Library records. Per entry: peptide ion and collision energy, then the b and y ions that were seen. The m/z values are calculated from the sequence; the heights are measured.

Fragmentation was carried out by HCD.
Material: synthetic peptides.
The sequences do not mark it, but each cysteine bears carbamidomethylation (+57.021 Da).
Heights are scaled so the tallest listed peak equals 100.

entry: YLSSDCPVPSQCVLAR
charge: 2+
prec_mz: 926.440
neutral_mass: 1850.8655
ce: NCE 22
ms2:
  175.119: 6  # y_1
  246.156: 5  # y_2
  277.155: 6  # b_2
  359.240: 6  # y_3
  364.187: 3  # b_3
  451.219: 1  # b_4
  458.309: 2  # y_4
  563.805: 2  # y_10^2
  566.246: 8  # b_5
  618.339: 4  # y_5
  643.821: 7  # y_11^2
  726.276: 15  # b_6
  744.850: 3  # y_13^2
  746.398: 2  # y_6
  788.366: 17  # y_14^2
  823.329: 2  # b_7
  833.430: 3  # y_7
  844.908: 3  # y_15^2
  922.398: 39  # b_8
  930.483: 100  # y_8
  1019.450: 1  # b_9
  1029.551: 3  # y_9
  1106.482: 1  # b_10
  1126.604: 38  # y_10
  1234.541: 2  # b_11
  1286.634: 10  # y_11
  1401.661: 4  # y_12
  1488.693: 3  # y_13
  1575.725: 5  # y_14
  1606.724: 2  # b_14
  1677.761: 2  # b_15

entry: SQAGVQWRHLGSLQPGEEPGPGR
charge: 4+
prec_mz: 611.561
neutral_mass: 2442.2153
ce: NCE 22
ms2:
  175.119: 1  # y_1
  216.098: 2  # b_2
  242.137: 7  # y_5^2
  287.135: 1  # b_3
  329.193: 1  # y_3
  386.215: 2  # y_4
  448.217: 7  # y_9^2
  457.236: 1  # b_8^2
  483.267: 16  # y_5
  516.939: 1  # b_14^3
  562.961: 1  # y_16^3
  568.297: 1  # b_16^3
  612.304: 100  # y_12^2
  612.310: 100  # y_6
  654.326: 1  # b_18^3
  654.334: 1  # b_12^2
  710.876: 2  # b_13^2
  741.353: 1  # y_7
  743.382: 1  # y_21^3
  774.905: 12  # b_14^2
  798.374: 1  # y_8
  843.937: 1  # y_16^2
  851.942: 1  # b_16^2
  895.427: 3  # y_9
  916.464: 1  # b_17^2
  980.985: 2  # b_18^2

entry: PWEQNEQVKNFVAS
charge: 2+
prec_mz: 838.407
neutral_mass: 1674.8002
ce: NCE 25
ms2:
  106.050: 1  # y_1
  177.087: 10  # y_2
  276.155: 6  # y_3
  284.139: 63  # b_2
  413.182: 40  # b_3
  423.224: 4  # y_4
  537.267: 3  # y_5
  541.241: 28  # b_4
  570.278: 4  # b_9^2
  627.299: 31  # b_10^2
  655.283: 18  # b_5
  665.362: 49  # y_6
  700.833: 100  # b_11^2
  750.367: 75  # b_12^2
  764.430: 14  # y_7
  784.326: 37  # b_6
  785.886: 58  # b_13^2
  789.881: 5  # y_13^2
  892.489: 12  # y_8
  912.385: 37  # b_7
  1011.453: 99  # b_8
  1021.531: 8  # y_9
  1135.574: 15  # y_10
  1139.548: 16  # b_9
  1253.591: 7  # b_10
  1263.633: 12  # y_11
  1392.675: 23  # y_12
  1400.659: 9  # b_11
  1499.728: 4  # b_12
  1578.755: 4  # y_13

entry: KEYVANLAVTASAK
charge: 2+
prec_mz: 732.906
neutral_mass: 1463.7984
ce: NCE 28
ms2:
  147.113: 24  # y_1
  218.150: 21  # y_2
  258.145: 36  # b_2
  305.182: 34  # y_3
  376.219: 22  # y_4
  409.724: 3  # b_7^2
  421.208: 34  # b_3
  445.243: 6  # b_8^2
  477.267: 54  # y_5
  494.777: 4  # b_9^2
  520.277: 40  # b_4
  545.301: 8  # b_10^2
  576.335: 30  # y_6
  591.314: 22  # b_5
  604.338: 2  # y_12^2
  624.335: 4  # b_12^2
  647.372: 57  # y_7
  659.854: 1  # b_13^2
  668.859: 1  # y_13^2
  705.357: 9  # b_6
  760.456: 26  # y_8
  818.441: 16  # b_7
  874.499: 51  # y_9
  889.478: 15  # b_8
  945.536: 100  # y_10
  988.546: 17  # b_9
  1044.605: 42  # y_11
  1089.594: 5  # b_10
  1160.631: 6  # b_11
  1207.668: 73  # y_12
  1247.663: 5  # b_12
  1318.700: 8  # b_13
  1336.711: 40  # y_13

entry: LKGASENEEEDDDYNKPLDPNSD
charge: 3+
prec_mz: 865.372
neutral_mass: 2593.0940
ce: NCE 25
ms2:
  134.045: 4  # y_1
  221.077: 30  # y_2
  242.186: 7  # b_2
  432.173: 55  # y_4
  547.199: 14  # y_5
  586.320: 6  # b_6
  601.762: 5  # b_11^2
  700.362: 6  # b_7
  716.789: 11  # b_13^2
  757.336: 21  # y_7
  829.405: 14  # b_8
  855.342: 10  # b_15^2
  885.431: 13  # y_8
  919.390: 10  # b_16^2
  958.448: 11  # b_9
  999.474: 10  # y_9
  1024.458: 12  # b_18^2
  1081.972: 100  # b_19^2
  1087.490: 9  # b_10
  1162.537: 7  # y_10
  1187.520: 18  # b_21^2
  1202.517: 12  # b_11
  1317.544: 7  # b_12
  1709.677: 7  # b_15

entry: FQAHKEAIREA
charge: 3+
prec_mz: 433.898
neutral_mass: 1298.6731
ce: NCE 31
ms2:
  276.134: 11  # b_2
  347.171: 2  # b_3
  375.199: 13  # y_3
  408.732: 12  # y_7^2
  477.262: 60  # y_8^2
  488.283: 24  # y_4
  512.780: 33  # y_9^2
  541.299: 2  # b_9^2
  559.320: 63  # y_5
  576.810: 12  # y_10^2
  688.362: 100  # y_6
  816.457: 90  # y_7
  953.516: 14  # y_8

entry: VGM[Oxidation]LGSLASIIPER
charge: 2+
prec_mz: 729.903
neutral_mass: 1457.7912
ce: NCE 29
ms2:
  157.097: 4  # b_2
  175.119: 9  # y_1
  304.133: 47  # b_3
  401.214: 100  # y_3
  417.217: 7  # b_4
  474.238: 6  # b_5
  493.287: 1  # y_9^2
  514.298: 31  # y_4
  561.270: 4  # b_6
  627.382: 13  # y_5
  651.858: 2  # y_12^2
  674.354: 5  # b_7
  680.369: 1  # y_13^2
  714.414: 48  # y_6
  745.391: 7  # b_8
  785.452: 62  # y_7
  832.423: 2  # b_9
  898.536: 27  # y_8
  945.507: 3  # b_10
  985.568: 33  # y_9
  1042.589: 81  # y_10
  1058.591: 3  # b_11
  1155.673: 35  # y_11
  1359.730: 1  # y_13

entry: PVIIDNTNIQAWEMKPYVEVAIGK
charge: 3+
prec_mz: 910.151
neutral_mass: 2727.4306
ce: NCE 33
ms2:
  147.113: 8  # y_1
  197.128: 100  # b_2
  204.134: 29  # y_2
  310.213: 48  # b_3
  317.218: 17  # y_3
  388.255: 18  # y_4
  423.297: 3  # b_4
  487.324: 7  # y_5
  488.279: 3  # y_9^2
  538.324: 6  # b_5
  616.366: 6  # y_6
  810.926: 3  # y_14^2
  867.457: 7  # b_8
  874.956: 4  # y_15^2
  975.551: 35  # y_9
  988.519: 5  # y_17^2
  1103.646: 7  # y_10
  1108.600: 4  # b_10
  1153.578: 9  # y_20^2
  1179.637: 5  # b_11
  1210.120: 8  # y_21^2
  1266.662: 4  # y_22^2
  1363.729: 7  # y_12
  1549.808: 8  # y_13
  1620.845: 5  # y_14

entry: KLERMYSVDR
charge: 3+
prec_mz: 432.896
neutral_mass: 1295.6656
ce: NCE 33
ms2:
  175.119: 19  # y_1
  195.111: 1  # y_3^2
  238.627: 1  # y_4^2
  242.186: 1  # b_2
  264.169: 1  # b_4^2
  290.146: 2  # y_2
  320.158: 1  # y_5^2
  329.689: 1  # b_5^2
  389.214: 3  # y_3
  411.221: 1  # b_6^2
  454.737: 1  # b_7^2
  463.729: 8  # y_7^2
  476.246: 9  # y_4
  504.271: 1  # b_8^2
  527.330: 1  # b_4
  528.251: 28  # y_8^2
  561.784: 1  # b_9^2
  584.793: 100  # y_9^2
  639.310: 5  # y_5
  658.370: 1  # b_5
  770.350: 5  # y_6
  821.434: 1  # b_6
  908.466: 1  # b_7